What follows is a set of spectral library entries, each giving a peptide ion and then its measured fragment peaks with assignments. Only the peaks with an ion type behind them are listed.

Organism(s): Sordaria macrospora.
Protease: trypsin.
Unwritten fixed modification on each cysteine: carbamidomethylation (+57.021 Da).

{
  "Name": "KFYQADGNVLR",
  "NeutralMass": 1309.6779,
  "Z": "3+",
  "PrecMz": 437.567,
  "productMz": [101.07,120.08,136.08,158.09,172.07,175.12,187.07,258.16,271.14,271.18,276.17,283.14,288.20,292.13,311.14,363.17,387.27,411.24,421.22,422.21,439.24,484.28,501.31,541.31,550.27,558.34,567.29,621.30,638.33,655.35,656.34,673.36,727.36,744.40,753.35,906.40,924.41],
  "y": [1245,1179,3250,385,945,6567,938,753,665,1036,1687,984,7612,1288,445,300,5073,468,952,309,3035,1003,2192,2937,2351,10000,1965,1538,3386,1172,2192,6196,453,1360,441,933,464],
  "label": ["imm. Q","imm. F","imm. Y","y1-NH3","internal GN","y1","internal AD","b2-H2O","internal GNV","y2-NH3","b2","internal FY-CO","y2","internal YQ","internal FY","internal YQA","y3","a3","b3-H2O","b3-NH3","b3","y4-NH3","y4","y5-NH3","b4-NH3","y5","b4","b5-NH3","b5","y6-H2O","y6-NH3","y6","y7-NH3","y7","b6","b8-H2O","b8"]
}
How sure: 0.99

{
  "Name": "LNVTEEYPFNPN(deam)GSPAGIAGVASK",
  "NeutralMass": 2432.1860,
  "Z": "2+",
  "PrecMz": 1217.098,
  "productMz": [228.13,231.10,234.14,305.18,327.20,359.17,360.14,410.24,422.15,461.27,523.20,532.31,539.28,557.29,668.33,669.31,686.33,702.42,821.40,831.39,832.38,849.40,870.50,957.54,1014.56,1129.58,1190.53,1207.55,1208.61,1226.63,1323.64,1340.67,1566.77,1567.78,1584.80,1876.91],
  "y": [1194,314,609,1350,502,770,797,369,293,1144,343,1665,324,271,533,586,1194,724,286,473,1357,1724,2583,718,4355,1385,266,278,1102,10000,292,851,263,559,7549,469],
  "label": ["b2","internal TE","y2","y3","b3","internal PFN","internal TEE","b4-H2O","internal EEY","y5","internal TEEY","y6","b5-H2O","b5","b6-H2O","b6-NH3","b6","y8","a7","b7-H2O","b7-NH3","b7","y10","y11","y12","y13","b10-NH3","b10","y14-H2O","y14","y15-NH3","y15","y17-H2O","y17-NH3","y17","y19"]
}
How sure: 0.99

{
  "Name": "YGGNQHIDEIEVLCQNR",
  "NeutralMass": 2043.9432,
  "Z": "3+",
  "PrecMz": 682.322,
  "productMz": [175.12,201.12,215.14,221.09,229.12,243.13,245.08,272.13,289.10,289.13,289.16,400.20,417.22,443.19,499.21,560.22,577.25,628.78,629.28,657.27,673.31,690.34,770.36,789.40,868.35,885.39,900.44,901.43,918.45,986.44,996.41,997.41,1014.42,1031.52,1099.51,1110.49,1127.51,1256.56,1275.59,1355.61,1864.86],
  "y": [789,231,191,590,173,572,140,247,208,235,500,352,1938,353,194,744,9531,230,1082,890,844,10000,1331,6792,293,938,657,603,5713,144,291,714,6758,775,1826,376,2179,2856,903,488,459],
  "label": ["y1","internal ID-CO","internal EI-CO","b2","internal ID","internal EI","internal DE","y2-NH3","internal CQ","y4 2+","y2","y3-NH3","y3","b8 2+","b9-NH3 2+","y4-NH3","y4","b11 2+","a6","b6","y5-NH3","y5","b7","y6","b8-NH3","b8","y7-H2O","y7-NH3","y7","a9","b9-H2O","b9-NH3","b9","y8","a10","b10-NH3","b10","b11","y10","b12","y16-NH3"]
}
How sure: 0.99